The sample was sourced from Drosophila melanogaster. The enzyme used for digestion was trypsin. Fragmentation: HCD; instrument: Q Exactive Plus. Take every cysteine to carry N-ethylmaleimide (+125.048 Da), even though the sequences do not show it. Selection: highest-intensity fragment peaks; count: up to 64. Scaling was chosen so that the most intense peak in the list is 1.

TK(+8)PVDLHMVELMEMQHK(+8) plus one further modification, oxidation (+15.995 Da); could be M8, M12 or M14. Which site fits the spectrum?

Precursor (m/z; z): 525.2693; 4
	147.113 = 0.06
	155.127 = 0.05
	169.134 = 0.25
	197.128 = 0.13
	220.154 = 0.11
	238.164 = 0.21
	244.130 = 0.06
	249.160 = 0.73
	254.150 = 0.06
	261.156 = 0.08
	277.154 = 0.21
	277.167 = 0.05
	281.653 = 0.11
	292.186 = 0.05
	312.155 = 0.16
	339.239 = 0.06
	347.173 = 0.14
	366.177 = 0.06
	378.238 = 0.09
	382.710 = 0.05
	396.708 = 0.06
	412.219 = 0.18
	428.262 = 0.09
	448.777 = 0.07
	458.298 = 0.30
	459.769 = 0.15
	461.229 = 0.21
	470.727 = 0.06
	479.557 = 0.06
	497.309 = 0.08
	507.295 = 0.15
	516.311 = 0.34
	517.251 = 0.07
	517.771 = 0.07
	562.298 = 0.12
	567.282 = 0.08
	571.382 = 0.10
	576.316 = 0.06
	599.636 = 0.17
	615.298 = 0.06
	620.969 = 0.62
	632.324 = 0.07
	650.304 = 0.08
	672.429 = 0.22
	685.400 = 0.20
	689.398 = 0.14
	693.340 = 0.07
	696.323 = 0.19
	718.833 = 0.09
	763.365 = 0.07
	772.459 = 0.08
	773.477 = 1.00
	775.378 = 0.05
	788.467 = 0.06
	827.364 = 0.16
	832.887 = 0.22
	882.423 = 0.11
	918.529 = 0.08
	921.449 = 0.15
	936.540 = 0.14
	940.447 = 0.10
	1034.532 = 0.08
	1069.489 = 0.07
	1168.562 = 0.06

The modification is on M14: TK(+8)PVDLHMVELMEM(ox)QHK(+8). Compatible with y4 at 567.282 and y5 at 696.323: M14. Not compatible: M12. The ion evidence from y5 at 696.323, y6 at 827.364 and y7 at 940.447 matches a modified M14 and not a modification on M8.

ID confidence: 0.99
Peak annotations: {"620.969": "y15³⁺", "832.887": "y13²⁺", "238.164": "b2", "696.323": "y5", "312.155": "int(PVD)", "827.364": "y6", "562.298": "int(PVDLH)", "220.154": "b2-H2O", "882.423": "y14²⁺", "940.447": "y7", "718.833": "y11²⁺", "567.282": "y4", "650.304": "y10²⁺", "517.251": "y12³⁺", "632.324": "y5-CH4SO", "1069.489": "y8", "693.340": "int(PVDLHM)", "763.365": "y6-CH4SO", "1168.562": "y9", "470.727": "y7²⁺", "479.557": "y11³⁺", "366.177": "int(DLH)", "292.186": "y2", "155.127": "y1", "775.378": "y12²⁺"}